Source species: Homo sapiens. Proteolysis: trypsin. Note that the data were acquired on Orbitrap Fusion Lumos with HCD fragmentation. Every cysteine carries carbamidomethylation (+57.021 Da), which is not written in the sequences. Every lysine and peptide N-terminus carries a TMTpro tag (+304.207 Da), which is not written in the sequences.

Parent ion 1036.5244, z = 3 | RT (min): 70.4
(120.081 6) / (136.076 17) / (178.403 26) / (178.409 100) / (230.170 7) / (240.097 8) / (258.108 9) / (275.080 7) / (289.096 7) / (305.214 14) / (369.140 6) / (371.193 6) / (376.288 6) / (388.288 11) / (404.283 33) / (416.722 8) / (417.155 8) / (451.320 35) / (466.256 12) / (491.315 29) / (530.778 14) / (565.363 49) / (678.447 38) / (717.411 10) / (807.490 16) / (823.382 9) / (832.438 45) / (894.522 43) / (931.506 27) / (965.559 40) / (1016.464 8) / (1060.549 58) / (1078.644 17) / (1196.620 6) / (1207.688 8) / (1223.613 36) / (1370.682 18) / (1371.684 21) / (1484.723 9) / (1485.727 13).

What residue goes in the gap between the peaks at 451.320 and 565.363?
The match is asparagine (N): gap 114.043, residue mass 114.043.

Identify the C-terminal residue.
Lysine, symbol K.

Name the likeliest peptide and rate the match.
VSPEDVEYFNCQQELASELNK (confident)

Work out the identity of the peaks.
mz,ion
120.08,immonium F
136.08,immonium Y
240.10,QE-H2O internal
258.11,QE internal
275.08,NC internal
289.10,CQ internal
305.21,cleaved tag
371.19,QEL internal
376.29,a1
404.28,b1
417.16,CQQ internal
451.32,y1
491.32,b2
565.36,y2
678.45,y3
717.41,b4
807.49,y4
832.44,b5
894.52,y5
931.51,b6
965.56,y6
1060.55,b7
1078.64,y7
1207.69,y8
1223.61,b8
1370.68,b9
1371.68,b9+i
1484.72,b10
1485.73,b10+i

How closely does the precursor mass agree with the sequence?
The error is +3.2 ppm, given a calculated m/z of 1036.5211.

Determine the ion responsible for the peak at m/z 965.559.
For m/z 965.559, the assignment is y6: the last 6 residues (ASELNK), charge 1+.

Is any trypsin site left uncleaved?
None present.

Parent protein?
Chromodomain-helicase-DNA-binding protein 2 (CHD2, O14647), residues 355 to 375.